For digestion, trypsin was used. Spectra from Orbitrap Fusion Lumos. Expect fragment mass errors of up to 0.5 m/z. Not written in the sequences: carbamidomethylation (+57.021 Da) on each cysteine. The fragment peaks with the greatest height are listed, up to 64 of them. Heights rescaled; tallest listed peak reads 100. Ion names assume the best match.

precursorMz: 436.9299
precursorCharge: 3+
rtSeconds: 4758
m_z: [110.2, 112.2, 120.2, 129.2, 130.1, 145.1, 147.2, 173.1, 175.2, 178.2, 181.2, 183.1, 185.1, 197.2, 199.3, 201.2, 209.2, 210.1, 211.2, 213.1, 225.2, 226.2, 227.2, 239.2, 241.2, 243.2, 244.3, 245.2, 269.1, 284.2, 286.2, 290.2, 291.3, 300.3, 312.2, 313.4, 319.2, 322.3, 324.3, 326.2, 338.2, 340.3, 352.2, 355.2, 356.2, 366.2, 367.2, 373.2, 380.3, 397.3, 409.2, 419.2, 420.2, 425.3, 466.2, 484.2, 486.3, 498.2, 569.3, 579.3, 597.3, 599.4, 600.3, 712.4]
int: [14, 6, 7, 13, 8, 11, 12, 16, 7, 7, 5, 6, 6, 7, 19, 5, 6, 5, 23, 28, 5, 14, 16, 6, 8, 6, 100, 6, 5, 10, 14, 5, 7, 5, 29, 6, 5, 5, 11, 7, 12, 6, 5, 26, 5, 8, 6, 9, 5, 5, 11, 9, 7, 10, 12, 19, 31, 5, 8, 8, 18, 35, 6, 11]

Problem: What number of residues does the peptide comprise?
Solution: It contains 12 residues.

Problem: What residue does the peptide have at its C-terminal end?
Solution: K, lysine.

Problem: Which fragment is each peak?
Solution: 147.2 y1 +K | 244.3 y2 +P | 373.2 y3 +E | 486.3 y4 +L | 599.4 y5 +I | 712.4 y6 +L | 173.1 b2 +TA | 286.2 b3 +I | 498.2 b5 +PD | 597.3 b6 +V | 145.1 a2 | 355.2 y3-H2O or a4 | 600.3 y5 M+1

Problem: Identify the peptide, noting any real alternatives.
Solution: TAIPDVLILEPK 0.99

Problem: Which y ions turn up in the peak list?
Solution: y1, y2, y3, y4, y5 and y6.

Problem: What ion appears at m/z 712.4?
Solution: m/z 712.4 is assigned as y6, that is, the last 6 residues (LILEPK), charge 1+.